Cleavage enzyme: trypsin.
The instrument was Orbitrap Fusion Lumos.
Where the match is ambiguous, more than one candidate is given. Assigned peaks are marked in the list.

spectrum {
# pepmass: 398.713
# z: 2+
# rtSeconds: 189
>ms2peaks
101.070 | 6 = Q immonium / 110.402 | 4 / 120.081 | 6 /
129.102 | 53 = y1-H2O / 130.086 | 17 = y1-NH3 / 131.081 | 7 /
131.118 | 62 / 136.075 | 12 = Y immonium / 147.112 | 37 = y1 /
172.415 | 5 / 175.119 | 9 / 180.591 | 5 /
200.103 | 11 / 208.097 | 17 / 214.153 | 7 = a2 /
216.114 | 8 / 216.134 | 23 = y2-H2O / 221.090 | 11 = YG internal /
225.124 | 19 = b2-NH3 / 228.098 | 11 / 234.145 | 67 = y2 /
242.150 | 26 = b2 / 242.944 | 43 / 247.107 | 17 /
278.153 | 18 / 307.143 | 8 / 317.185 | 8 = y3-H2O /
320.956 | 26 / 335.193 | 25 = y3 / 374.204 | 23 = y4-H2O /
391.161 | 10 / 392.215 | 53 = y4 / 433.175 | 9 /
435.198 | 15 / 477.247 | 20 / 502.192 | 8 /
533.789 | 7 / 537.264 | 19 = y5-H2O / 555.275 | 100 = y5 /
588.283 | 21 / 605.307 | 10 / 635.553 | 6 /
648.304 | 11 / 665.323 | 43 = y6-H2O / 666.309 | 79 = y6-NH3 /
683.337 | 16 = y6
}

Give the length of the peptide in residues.
7 residues in total.

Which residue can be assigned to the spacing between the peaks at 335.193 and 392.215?
Delta = 57.022; match: glycine (G) (residue mass 57.021).

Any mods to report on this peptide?
No modifications to list.

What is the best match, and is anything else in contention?
IQYGTSK (0.99)